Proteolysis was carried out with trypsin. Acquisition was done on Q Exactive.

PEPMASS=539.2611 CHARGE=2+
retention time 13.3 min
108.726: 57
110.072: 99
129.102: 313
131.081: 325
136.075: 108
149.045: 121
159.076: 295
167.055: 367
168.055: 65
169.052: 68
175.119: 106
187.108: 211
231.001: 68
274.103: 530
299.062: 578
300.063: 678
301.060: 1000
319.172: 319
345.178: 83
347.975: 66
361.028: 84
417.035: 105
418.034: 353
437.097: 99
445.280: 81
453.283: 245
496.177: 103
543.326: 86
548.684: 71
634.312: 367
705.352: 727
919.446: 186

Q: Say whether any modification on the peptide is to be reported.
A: None to report.

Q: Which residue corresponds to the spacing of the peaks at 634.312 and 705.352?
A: The gap amounts to 71.040; the matching residue is alanine (A) at residue mass 71.037.

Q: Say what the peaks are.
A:
175.119: y1+
319.172: y3+
634.312: y6+
705.352: y7+
919.446: y9+
159.076: b2+
274.103: b3+
131.081: a2+

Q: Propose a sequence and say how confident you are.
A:
* SADVASLDSGR - 99%

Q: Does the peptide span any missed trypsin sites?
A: Zero missed sites.

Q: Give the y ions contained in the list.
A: y1, y3, y6, y7 and y9.